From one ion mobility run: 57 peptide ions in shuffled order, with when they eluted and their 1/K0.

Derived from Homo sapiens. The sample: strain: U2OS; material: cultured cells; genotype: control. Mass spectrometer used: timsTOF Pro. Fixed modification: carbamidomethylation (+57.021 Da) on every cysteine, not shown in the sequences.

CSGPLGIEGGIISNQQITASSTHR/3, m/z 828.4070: 21.7 min, 1/K0 1.034
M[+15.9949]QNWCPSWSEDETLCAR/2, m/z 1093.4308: 21.1 min, 1/K0 1.202
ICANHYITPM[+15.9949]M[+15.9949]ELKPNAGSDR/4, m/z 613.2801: 13.7 min, 1/K0 0.903
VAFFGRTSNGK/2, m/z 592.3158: 26.9 min, 1/K0 0.914
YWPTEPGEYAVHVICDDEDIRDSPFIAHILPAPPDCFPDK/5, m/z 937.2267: 35.0 min, 1/K0 1.066
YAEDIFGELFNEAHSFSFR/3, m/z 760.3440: 37.1 min, 1/K0 0.952
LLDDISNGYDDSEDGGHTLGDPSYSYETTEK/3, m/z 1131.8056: 20.7 min, 1/K0 1.075
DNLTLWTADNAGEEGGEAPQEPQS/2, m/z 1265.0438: 22.8 min, 1/K0 1.265
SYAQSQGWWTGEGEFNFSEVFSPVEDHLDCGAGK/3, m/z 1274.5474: 35.4 min, 1/K0 1.128
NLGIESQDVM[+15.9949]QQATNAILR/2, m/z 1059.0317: 22.6 min, 1/K0 1.216
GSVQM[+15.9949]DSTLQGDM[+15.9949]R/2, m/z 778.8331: 6.5 min, 1/K0 1.013
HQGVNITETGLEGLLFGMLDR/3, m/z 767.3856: 39.1 min, 1/K0 0.920
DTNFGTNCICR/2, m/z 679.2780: 12.4 min, 1/K0 0.959
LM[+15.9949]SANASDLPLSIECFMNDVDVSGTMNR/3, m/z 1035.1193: 37.0 min, 1/K0 1.069
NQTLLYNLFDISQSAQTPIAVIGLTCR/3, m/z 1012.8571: 40.5 min, 1/K0 1.068
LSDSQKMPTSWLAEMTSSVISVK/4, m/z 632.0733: 32.1 min, 1/K0 0.890
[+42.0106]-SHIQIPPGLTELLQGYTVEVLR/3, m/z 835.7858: 42.1 min, 1/K0 1.135
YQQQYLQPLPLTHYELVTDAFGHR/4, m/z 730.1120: 29.0 min, 1/K0 0.993
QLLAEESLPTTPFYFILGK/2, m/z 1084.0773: 38.5 min, 1/K0 1.239
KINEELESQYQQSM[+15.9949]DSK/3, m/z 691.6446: 11.3 min, 1/K0 0.875
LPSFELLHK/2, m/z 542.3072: 20.3 min, 1/K0 0.875
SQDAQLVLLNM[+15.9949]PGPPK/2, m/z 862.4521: 20.7 min, 1/K0 1.093
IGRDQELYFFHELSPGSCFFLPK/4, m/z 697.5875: 32.1 min, 1/K0 0.950
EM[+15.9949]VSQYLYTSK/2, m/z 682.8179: 14.7 min, 1/K0 0.973
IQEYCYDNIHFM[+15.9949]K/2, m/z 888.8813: 17.1 min, 1/K0 1.124
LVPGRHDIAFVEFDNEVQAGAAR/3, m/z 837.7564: 21.9 min, 1/K0 0.982
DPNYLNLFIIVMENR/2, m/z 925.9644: 42.3 min, 1/K0 1.132
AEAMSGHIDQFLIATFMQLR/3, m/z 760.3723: 38.5 min, 1/K0 1.012
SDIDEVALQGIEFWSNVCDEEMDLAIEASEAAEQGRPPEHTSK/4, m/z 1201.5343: 42.9 min, 1/K0 1.046
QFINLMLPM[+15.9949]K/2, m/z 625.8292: 25.3 min, 1/K0 0.943
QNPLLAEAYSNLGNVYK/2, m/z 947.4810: 27.6 min, 1/K0 1.172
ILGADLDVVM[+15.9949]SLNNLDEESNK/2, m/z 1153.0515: 28.8 min, 1/K0 1.253
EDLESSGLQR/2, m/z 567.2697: 8.8 min, 1/K0 0.899
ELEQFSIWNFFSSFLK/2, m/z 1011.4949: 47.0 min, 1/K0 1.187
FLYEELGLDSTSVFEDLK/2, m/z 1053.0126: 34.2 min, 1/K0 1.226
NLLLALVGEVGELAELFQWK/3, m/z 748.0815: 47.2 min, 1/K0 1.029
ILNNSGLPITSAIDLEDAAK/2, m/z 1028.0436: 28.1 min, 1/K0 1.209
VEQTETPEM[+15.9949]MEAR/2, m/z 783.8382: 8.9 min, 1/K0 1.004
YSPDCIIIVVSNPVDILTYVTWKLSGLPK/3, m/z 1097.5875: 47.0 min, 1/K0 1.227
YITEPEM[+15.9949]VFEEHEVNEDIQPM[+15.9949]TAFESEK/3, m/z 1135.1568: 24.3 min, 1/K0 1.103
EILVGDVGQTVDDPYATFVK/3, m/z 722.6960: 27.6 min, 1/K0 0.955
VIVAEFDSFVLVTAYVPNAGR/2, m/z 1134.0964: 37.1 min, 1/K0 1.257
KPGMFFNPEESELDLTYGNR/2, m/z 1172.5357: 24.8 min, 1/K0 1.256
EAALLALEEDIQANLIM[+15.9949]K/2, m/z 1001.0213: 37.5 min, 1/K0 1.185
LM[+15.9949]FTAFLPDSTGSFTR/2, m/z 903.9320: 29.7 min, 1/K0 1.123
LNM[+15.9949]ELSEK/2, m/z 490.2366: 5.0 min, 1/K0 0.855
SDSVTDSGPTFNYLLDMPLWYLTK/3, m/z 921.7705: 42.4 min, 1/K0 1.017
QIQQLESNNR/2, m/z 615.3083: 6.0 min, 1/K0 0.913
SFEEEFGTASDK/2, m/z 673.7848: 14.2 min, 1/K0 0.968
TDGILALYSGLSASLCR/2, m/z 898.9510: 33.2 min, 1/K0 1.138
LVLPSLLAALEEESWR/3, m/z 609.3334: 40.2 min, 1/K0 0.939
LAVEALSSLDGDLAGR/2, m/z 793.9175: 25.6 min, 1/K0 1.077
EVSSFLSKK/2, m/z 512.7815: 5.1 min, 1/K0 0.861
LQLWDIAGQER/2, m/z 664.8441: 23.7 min, 1/K0 0.957
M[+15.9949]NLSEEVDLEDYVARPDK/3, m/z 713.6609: 21.9 min, 1/K0 0.973
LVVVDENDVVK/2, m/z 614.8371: 16.6 min, 1/K0 0.955
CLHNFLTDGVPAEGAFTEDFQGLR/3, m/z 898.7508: 29.9 min, 1/K0 0.998